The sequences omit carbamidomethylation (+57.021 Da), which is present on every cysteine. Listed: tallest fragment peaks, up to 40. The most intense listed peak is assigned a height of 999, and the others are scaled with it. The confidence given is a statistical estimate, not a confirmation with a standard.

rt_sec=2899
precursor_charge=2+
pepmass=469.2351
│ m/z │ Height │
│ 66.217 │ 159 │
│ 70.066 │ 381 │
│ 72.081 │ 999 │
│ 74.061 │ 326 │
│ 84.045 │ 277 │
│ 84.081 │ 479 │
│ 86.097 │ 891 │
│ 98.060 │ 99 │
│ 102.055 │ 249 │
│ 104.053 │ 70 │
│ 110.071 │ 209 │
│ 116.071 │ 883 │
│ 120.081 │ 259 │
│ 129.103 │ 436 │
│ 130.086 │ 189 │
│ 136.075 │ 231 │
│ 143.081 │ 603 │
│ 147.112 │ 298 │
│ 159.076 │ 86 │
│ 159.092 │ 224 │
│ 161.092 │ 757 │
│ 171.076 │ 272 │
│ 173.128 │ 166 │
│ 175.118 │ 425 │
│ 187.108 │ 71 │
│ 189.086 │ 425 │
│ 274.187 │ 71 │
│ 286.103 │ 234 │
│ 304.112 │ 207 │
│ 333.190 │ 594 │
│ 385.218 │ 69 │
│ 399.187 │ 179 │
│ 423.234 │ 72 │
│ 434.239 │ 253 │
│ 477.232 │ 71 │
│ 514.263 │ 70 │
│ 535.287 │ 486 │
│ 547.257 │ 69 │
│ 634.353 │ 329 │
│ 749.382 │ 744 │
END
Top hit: STDVTTWK (99%)
Elemental formula: C41H64N10O15 | Precursor error: +0.4 ppm | Intensity explained: 56% | Cleavages seen: 6 of 7 | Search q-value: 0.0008 | Neutral mass: 936.456 Da
Peak annotations:
imm. V	72.08
a2	161.09
y6	749.38
y2	333.19
y4	535.29
imm. K-NH3	84.08
y1-H2O	129.10
b2	189.09
y5	634.35
imm. T	74.06
y1	147.11
b2-H2O	171.08
y3	434.24
b3-H2O	286.10
imm. W	159.09
b3	304.11
y1-NH3	130.09

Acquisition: Protein digestion was performed with trypsin. Acquisition was done on Q Exactive Plus.